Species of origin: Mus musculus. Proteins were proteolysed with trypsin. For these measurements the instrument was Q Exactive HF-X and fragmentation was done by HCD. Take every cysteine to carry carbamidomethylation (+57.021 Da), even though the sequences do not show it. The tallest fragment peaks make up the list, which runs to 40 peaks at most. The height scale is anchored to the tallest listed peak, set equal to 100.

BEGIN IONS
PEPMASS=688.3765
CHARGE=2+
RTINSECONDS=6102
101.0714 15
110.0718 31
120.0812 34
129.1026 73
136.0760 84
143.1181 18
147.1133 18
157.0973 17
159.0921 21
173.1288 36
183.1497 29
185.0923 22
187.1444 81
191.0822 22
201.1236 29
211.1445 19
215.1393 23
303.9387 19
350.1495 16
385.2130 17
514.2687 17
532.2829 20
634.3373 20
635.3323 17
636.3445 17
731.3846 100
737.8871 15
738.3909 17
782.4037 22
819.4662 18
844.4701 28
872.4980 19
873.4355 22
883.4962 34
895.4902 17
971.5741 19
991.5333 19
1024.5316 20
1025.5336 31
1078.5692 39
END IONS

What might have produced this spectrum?
SPLSFIPFSAGPR - 99%

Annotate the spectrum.
634.3373	y6
731.3846	y7
844.4701	y8
991.5333	y9
1078.5692	y10
185.0923	b2
385.2130	b4
532.2829	b5
636.3445	y12-NH3²⁺
514.2687	b5-H2O
157.0973	a2
120.0812	immonium F

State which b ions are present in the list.
b2, b4 and b5.

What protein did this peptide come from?
Cytochrome P450, family 4, subfamily f, polypeptide 40 (Cyp4f40, G3UW81), residues 454 to 466.